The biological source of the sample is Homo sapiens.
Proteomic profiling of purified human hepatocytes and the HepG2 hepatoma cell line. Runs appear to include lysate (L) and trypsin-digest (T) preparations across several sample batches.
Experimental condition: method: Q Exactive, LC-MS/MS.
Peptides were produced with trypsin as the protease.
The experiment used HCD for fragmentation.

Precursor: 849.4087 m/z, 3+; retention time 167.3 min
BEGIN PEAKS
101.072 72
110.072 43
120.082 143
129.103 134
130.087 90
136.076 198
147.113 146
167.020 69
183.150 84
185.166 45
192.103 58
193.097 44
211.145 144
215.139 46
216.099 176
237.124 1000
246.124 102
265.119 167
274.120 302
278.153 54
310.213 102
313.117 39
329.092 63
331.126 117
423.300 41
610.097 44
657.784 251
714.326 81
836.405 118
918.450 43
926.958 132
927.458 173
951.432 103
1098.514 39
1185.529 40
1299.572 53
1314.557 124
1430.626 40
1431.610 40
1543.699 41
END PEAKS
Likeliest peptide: TYNTDVPLVLMNSFN(deam)TDEDTKK
ID confidence: 90%
Other possibilities: nothing close
Explained intensity: 69%
Organism: Homo sapiens
Observed mass: 2545.204 Da
Order not fixed by the main ion series: T1-Y2, N3-V6, P7-V9, S13-F14, T16-K21
Fragment ions: 147.113 [y1], 836.405 [y7], 951.432 [y8], 1185.529 [y10], 1299.572 [y11], 1430.626 [y12], 1543.699 [y13], 926.958 [y16^2+], 265.119 [b2], 129.103 [y1-18], 130.087 [y1-17], 918.450 [y16-17^2+], 237.124 [a2], 183.150 [internal PL-28], 211.145 [internal PL], 216.099 [internal NT], 310.213 [internal VPL], 313.117 [internal NTD-18], 331.126 [internal NTD], 423.300 [internal PLVL], 120.082 [imm(F)], 136.076 [imm(Y)], 927.458 [y16^2+ 13C]